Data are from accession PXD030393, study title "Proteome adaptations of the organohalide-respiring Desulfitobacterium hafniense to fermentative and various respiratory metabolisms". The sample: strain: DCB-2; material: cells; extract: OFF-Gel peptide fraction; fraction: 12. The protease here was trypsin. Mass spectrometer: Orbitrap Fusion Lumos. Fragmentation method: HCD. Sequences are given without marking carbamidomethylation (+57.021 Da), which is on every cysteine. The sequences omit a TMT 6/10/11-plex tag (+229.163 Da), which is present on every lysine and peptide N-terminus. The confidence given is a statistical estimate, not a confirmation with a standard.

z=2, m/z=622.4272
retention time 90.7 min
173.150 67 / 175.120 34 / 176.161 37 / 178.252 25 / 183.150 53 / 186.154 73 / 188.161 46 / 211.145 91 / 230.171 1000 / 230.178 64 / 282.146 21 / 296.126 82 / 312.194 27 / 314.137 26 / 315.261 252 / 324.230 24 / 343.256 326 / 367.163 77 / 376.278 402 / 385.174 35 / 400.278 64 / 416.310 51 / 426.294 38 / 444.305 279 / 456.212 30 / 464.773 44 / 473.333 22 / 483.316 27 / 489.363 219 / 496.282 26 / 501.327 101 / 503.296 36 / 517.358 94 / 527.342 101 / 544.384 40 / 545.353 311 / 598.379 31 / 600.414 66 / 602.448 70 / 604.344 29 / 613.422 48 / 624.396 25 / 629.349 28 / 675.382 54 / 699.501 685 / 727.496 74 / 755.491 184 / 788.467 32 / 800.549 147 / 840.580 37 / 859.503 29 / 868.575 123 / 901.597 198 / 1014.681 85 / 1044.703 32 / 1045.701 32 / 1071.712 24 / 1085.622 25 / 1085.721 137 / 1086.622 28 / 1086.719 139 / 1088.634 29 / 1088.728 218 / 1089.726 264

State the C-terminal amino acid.
Lysine, written K.

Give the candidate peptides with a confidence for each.
LTTPLIK
Confidence in the match: 99%

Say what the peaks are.
376.28 [y1] | 489.36 [y2] | 602.45 [y3] | 699.50 [y4] | 800.55 [y5] | 901.60 [y6] | 343.26 [b1] | 444.31 [b2] | 545.35 [b3] | 755.49 [b5] | 868.58 [b6] | 426.29 [b2-H2O] | 527.34 [b3-H2O] | 624.40 [b4-H2O] | 315.26 [a1] | 416.31 [a2] | 517.36 [a3] | 727.50 [a5] | 840.58 [a6] | 613.42 [parent-H2O++] | 183.15 [internal PL-CO] | 211.15 [internal PL] | 312.19 [internal TPL] | 324.23 [internal PLI] | 230.17 [cleaved tag]

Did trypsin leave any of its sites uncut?
No.

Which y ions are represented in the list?
y1, y2, y3, y4, y5 and y6.